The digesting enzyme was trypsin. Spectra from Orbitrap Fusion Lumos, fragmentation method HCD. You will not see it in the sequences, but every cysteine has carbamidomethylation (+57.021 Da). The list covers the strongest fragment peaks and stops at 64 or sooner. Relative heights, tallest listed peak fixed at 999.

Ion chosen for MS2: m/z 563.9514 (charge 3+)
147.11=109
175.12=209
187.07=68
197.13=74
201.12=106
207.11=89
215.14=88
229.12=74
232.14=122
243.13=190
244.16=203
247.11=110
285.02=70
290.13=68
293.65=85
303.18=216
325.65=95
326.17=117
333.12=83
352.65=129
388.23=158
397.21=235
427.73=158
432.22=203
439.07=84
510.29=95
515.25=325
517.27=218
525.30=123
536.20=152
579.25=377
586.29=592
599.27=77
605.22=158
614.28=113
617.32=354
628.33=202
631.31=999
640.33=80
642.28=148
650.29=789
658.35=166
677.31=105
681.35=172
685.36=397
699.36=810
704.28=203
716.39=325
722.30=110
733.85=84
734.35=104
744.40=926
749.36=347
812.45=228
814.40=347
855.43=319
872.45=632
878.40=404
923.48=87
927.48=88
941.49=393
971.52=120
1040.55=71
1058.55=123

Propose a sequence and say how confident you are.
1) SSKPDLAIEVAM(ox)EAGR | confident

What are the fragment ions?
y1 175.12
y2 232.14
y5²⁺ 290.13
y6-CH4SO²⁺ 293.65
y3 303.18
y6²⁺ 325.65
internal PDL 326.17
internal PDLA 397.21
y4 432.22
internal PDLAI 510.29
y5-CH4SO 515.25
y5 579.25
y6-CH4SO 586.29
b6 628.33
y6 650.29
b7-H2O 681.35
y7-CH4SO 685.36
b7 699.36
y7 749.36
b8 812.45
y8-CH4SO 814.40
y8 878.40
b9-H2O 923.48
y9-CH4SO 927.48
b9 941.49
b10 1040.55